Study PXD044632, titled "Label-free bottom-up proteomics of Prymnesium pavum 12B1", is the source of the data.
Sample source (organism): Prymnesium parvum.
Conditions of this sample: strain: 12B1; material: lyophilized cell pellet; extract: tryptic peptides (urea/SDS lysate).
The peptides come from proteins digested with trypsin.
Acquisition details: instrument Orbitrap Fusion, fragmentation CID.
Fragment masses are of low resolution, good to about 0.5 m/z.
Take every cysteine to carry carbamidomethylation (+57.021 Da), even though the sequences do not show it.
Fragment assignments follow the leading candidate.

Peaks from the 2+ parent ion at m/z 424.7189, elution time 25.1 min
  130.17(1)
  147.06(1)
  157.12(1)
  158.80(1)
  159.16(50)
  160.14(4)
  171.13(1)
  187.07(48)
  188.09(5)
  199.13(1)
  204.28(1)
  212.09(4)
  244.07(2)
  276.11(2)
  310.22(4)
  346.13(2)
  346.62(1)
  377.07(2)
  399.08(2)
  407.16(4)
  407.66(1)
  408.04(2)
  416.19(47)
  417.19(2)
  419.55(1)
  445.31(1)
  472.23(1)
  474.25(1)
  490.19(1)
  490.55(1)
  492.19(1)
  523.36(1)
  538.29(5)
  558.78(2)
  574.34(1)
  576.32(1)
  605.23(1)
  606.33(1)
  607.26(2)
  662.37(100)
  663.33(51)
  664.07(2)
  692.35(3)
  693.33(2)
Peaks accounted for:
a2: 159.16
b2: 187.07
b3: 244.07
y3: 377.07
y6: 662.37
y6 isotope: 663.33
Plausible peptides: {"SVGDLTEK": "99%"}
Modified residues: none
Molecular formula: C35H61N9O15
Share of listed intensity explained: 68%
Protein match: Phosphoglycerate kinase (AB1Y20_022475, A0AB34JJ34)
Protein's organism: Prymnesium parvum
Neutral mass: 847.423 Da